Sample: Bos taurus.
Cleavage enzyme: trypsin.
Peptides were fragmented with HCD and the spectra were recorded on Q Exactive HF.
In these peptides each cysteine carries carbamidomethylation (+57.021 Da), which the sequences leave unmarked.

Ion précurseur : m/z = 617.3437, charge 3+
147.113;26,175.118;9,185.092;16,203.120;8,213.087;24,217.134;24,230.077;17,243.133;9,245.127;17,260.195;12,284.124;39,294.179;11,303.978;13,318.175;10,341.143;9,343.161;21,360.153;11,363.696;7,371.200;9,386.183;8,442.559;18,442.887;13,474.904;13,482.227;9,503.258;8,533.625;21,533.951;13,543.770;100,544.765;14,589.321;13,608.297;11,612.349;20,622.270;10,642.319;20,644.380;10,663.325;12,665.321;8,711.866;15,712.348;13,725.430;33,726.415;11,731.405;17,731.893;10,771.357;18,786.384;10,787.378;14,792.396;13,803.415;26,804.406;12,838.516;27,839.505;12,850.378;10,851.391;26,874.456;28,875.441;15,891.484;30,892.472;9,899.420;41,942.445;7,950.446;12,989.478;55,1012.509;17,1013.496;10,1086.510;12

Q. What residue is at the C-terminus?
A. Residue: lysine (K).

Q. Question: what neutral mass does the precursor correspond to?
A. 1849.009 Da, found by subtracting 1.00728 from the m/z and multiplying the difference by 3.

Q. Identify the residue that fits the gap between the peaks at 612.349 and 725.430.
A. A gap of 113.081 fits leucine or isoleucine (L/I), residue mass 113.084.

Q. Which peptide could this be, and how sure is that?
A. RQELDEQILLLQHSK
Probability: 0.99

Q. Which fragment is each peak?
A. 899.420 is b7+ | 725.430 is y6+ | 838.516 is y7+ | 147.113 is y1+ | 642.319 is b5+ | 612.349 is y5+ | 771.357 is b6+ | 1012.509 is b8+ | 731.405 is b12-H2O++ | 731.893 is b12-NH3++ | 371.200 is y3+ | 482.227 is y4-NH3+ | 386.183 is b6++
Likely also present: FPDAGEDELLK/2 at m/z 617.30, with 245.127 is b2+ | 260.195 is y2+ | 360.153 is b3+ | 803.415 is y7+ | 874.456 is y8+ | 989.478 is y9+